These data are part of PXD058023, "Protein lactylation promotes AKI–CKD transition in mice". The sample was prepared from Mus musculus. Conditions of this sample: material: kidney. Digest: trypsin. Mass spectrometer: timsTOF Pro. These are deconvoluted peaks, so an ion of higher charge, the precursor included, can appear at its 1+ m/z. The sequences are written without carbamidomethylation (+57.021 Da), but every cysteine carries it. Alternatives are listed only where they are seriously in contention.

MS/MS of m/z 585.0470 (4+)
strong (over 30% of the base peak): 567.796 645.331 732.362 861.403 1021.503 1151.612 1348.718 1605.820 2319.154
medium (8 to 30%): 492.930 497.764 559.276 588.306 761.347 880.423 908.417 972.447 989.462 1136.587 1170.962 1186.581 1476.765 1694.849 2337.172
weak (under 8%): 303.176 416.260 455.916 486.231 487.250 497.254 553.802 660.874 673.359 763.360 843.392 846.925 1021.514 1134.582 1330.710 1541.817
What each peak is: {"y7": 732.36, "y6": 645.33, "b11": 1348.72, "y8": 861.40, "b9": 1021.50, "b13": 1605.82, "b10²⁺": 567.80, "y9": 989.46, "b8": 908.42, "p": 2337.17, "b7": 761.35, "b12": 1476.77, "b10-NH3²⁺": 559.28, "y5": 588.31, "y9-NH3": 972.45, "a8": 880.42, "b12³⁺": 492.93, "y9-H2O²⁺": 486.23, "y8-H2O": 843.39, "b10": 1134.58, "b14²⁺": 846.93, "b11-H2O": 1330.71, "y2": 303.18, "y3": 416.26}
Candidates, best first:
* HQHMGAVFLLK[hydroxyisobutyryl]QESGGDLQR	probable
Molecular formula: C101H161N31O31S; Calculated monoisotopic mass: 2336.1695 Da; Share of listed intensity explained: 75%; Bond coverage: 11 of 19; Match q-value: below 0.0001; Protein match: Integrin alpha-3 (Itga3, Q62470); Residues: 276-295; Observed mass: 2336.159 Da; Stretches of unproven order: H1-V7, G16-D17, Q19-R20